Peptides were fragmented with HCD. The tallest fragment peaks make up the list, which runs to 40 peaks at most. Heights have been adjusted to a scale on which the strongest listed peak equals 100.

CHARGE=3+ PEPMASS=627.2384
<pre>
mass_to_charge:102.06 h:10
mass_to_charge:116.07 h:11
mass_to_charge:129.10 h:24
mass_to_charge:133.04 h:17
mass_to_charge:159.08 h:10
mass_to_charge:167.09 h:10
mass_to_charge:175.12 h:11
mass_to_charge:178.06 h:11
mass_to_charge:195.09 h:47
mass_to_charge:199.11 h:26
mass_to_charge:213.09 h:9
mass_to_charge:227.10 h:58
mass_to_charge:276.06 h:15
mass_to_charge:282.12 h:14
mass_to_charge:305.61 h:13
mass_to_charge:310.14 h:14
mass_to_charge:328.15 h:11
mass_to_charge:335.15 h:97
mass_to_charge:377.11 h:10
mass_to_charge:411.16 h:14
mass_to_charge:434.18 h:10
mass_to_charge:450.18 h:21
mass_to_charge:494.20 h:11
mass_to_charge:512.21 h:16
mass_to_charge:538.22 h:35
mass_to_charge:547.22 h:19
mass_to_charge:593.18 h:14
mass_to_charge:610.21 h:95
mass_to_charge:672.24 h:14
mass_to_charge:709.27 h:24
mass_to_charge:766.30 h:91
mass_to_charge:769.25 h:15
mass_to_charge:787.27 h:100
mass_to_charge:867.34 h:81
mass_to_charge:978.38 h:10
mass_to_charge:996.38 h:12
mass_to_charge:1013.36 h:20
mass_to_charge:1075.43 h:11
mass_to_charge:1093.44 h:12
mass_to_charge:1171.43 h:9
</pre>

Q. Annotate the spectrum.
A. 102.06 [Imm-E]; 133.04 [Imm-C(cam)]; 159.08 [TG internal]; 167.09 [a2]; 175.12 [y1]; 195.09 [b2]; 199.11 [PE-CO internal]; 213.09 [DP internal]; 227.10 [PE internal]; 276.06 [C[Carbamidomethyl]D internal]; 282.12 [b3]; 305.61 [y4++]; 310.14 [PET-H2O internal]; 328.15 [PET internal]; 335.15 [y2]; 377.11 [TC[Carbamidomethyl]D internal]; 411.16 [b4]; 434.18 [y7++]; 450.18 [y3]; 494.20 [b5-H2O]; 512.21 [b5]; 538.22 [y9-H2O++]; 547.22 [y9++]; 593.18 [y4-NH3]; 610.21 [y4]; 672.24 [b6]; 709.27 [y5]; 766.30 [y6]; 769.25 [b7-H2O]; 787.27 [b7]; 867.34 [y7]; 978.38 [y8-H2O]; 996.38 [y8]; 1013.36 [b9]; 1075.43 [y9-H2O]; 1093.44 [y9]; 1171.43 [b11]

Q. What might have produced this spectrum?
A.
1. GHSETC[Carbamidomethyl]DPETGVC[Carbamidomethyl]N[Deamidated]C[Carbamidomethyl]R, 0.99

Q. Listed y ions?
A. y1, y2, y3, y4, y5, y6, y7, y8 and y9.